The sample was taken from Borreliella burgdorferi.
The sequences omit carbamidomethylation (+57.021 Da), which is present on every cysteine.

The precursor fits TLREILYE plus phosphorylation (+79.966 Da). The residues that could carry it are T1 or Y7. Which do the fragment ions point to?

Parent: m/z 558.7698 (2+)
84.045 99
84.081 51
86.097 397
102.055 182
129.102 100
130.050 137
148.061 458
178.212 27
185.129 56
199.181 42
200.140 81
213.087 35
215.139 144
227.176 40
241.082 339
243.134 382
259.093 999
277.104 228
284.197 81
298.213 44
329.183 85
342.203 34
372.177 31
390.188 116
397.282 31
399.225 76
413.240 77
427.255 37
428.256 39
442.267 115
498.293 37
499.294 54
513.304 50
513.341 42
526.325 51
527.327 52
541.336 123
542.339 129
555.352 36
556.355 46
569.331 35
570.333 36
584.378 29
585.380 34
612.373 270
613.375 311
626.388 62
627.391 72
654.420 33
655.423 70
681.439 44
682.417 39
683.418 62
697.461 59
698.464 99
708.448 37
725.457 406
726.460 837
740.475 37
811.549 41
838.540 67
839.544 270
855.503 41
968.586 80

The observation of b2 at 215.139, b5 at 613.375 and b6 at 726.460 is consistent with Y7 and inconsistent with T1. The site is Y7: TLREILY[Phospho]E.

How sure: 0.99
Peak annotations:
immonium E-H2O	84.05
immonium L/I	86.10
immonium E	102.06
y1-H2O	130.05
y1	148.06
b2	215.14
a5	585.38
b5	613.38
a6	698.46
b6-H2O	708.45
b6	726.46